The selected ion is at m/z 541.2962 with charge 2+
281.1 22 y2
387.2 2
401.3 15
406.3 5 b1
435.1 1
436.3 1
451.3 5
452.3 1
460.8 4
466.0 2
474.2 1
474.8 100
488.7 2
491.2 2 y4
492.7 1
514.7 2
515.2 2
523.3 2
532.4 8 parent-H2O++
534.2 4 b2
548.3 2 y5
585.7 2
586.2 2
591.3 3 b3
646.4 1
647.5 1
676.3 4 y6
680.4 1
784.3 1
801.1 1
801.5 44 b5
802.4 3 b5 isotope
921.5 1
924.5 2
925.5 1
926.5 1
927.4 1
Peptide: [+304.2071]-TQGPIFD
Conf.: firm, 98%
Mods: a TMTpro tag on the N-terminus | Calculated monoisotopic mass: 1080.5776 Da | Intensity explained: 38% | Cleavages seen: 4 of 6 | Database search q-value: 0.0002

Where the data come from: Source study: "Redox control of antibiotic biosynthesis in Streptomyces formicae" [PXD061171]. The sample under study is from Streptomyces formicae. Conditions of this sample: material: whole-cell biomass; medium: SFM agar; time: 5 days growth. The proteins underwent trypsin digestion. Fragmentation was carried out by CID, with Orbitrap Eclipse as the instrument. Fragment tolerance: 0.5 m/z.